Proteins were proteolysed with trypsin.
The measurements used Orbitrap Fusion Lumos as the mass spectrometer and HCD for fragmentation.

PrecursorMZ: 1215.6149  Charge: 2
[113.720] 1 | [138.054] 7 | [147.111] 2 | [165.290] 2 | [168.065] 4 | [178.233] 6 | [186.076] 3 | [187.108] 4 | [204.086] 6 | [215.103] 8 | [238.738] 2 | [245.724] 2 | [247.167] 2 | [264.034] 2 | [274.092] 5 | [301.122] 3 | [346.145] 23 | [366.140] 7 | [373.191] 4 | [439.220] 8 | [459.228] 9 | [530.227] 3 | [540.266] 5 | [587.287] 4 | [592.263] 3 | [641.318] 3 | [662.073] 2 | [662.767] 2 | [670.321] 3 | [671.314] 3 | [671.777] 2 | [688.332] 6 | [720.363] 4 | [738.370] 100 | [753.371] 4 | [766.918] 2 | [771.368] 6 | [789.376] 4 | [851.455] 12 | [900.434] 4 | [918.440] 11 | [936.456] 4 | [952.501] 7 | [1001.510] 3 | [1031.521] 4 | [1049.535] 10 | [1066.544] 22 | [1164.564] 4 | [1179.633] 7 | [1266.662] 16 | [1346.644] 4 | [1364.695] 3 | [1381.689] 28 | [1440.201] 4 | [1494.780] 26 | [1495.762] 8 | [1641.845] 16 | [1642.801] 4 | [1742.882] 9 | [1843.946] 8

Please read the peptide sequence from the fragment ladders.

Precursor: m/z 1215.6149; charge: 2+; neutral mass: 2429.215 Da.

Reading from the C-terminal end, the y series starts at water plus a proton (19.018):
y1 147.111: +128.093 = K
y3 439.220: +292.109 = a gap that could be E + Y
y4 540.266: +101.046 = T
y5 641.318: +101.052 = T
y6 738.370: +97.052 = P
y7 851.455: +113.085 = L/I
y8 952.501: +101.046 = T
y9 1066.544: +114.043 = N
y10 1179.633: +113.089 = L/I
y11 1266.662: +87.029 = S
y12 1381.689: +115.027 = D
y13 1494.780: +113.091 = L/I
y14 1641.845: +147.065 = F
y15 1742.882: +101.037 = T
y16 1843.946: +101.064 = T
Gap between the last y ion and the whole peptide (MH+): 586.28 = a gap (residues unknown)

Series: b; read from: N-terminus; start: a proton (1.007):
b2 215.103: +214.096 = a gap that could be D + V
b3 346.145: +131.042 = M
b4 459.228: +113.083 = L/I
b5 587.287: +128.059 = Q
b6 688.332: +101.045 = T
b7 789.376: +101.044 = T
b8 936.456: +147.080 = F
b9 1049.535: +113.079 = L/I
b10 1164.564: +115.029 = D
b12 1364.695: +200.131 = a gap that could be L/I + S, or T + V

So far the sequence reads [214.096 Da]MLQTTFLDSLNTLPTT[292.109 Da]K, with masses in place of the unread parts. Mass does not tell L from I, so L stands for either.

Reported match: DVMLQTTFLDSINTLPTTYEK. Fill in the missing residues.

214.096 = DV (calculated 214.095)
292.109 = YE (calculated 292.106)
Its calculated mass is 2429.204 Da, and the precursor gives 2429.215.

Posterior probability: 99%
Peak identities: y1+ 147.111, y3+ 439.220, y4+ 540.266, y5+ 641.318, y6+ 738.370, y7+ 851.455, y8+ 952.501, y9+ 1066.544, y10+ 1179.633, y11+ 1266.662, y12+ 1381.689, y13+ 1494.780, y14+ 1641.845, y15+ 1742.882, y16+ 1843.946, b2+ 215.103, b3+ 346.145, b4+ 459.228, b5+ 587.287, b6+ 688.332, b7+ 789.376, b8+ 936.456, b9+ 1049.535, b10+ 1164.564, b12+ 1364.695, y6-H2O+ 720.363, b6-H2O+ 670.321, b6-NH3+ 671.314, b7-H2O+ 771.368, b8-H2O+ 918.440, b9-H2O+ 1031.521, a2+ 187.108, MLQ internal 373.191, PTTYE internal 592.263